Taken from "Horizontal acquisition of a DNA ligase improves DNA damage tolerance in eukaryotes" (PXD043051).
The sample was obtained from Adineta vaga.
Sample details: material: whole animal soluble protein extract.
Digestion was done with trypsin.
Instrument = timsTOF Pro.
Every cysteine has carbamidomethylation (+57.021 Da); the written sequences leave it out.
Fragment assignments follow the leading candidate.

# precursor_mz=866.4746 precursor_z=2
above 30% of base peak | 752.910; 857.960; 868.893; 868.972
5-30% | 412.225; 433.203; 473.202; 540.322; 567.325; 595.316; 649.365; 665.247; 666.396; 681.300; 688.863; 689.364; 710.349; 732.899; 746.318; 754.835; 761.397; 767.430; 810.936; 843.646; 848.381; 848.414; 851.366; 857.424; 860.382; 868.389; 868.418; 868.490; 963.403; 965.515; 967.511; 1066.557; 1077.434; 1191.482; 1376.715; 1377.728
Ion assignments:
precursor-NH3++	857.960
y14++	752.910
y10	1066.557
b14-NH3	1377.728
y5	595.316
y13	1376.715
b6	666.396
b14-NH3++	689.364
y13++	688.863
b6-NH3	649.365
b7	767.430
b5	567.325
y9	965.515
y6	710.349
y8-H2O	848.414
Peptide call: INKPNVTVGVDGSLYR
Confidence: 0.90
Other contenders: none close
Modifications: none | Elemental formula: C76H126N22O24 | Cleavages seen: 7 of 15 | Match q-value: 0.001 | Neutral mass: 1730.935 Da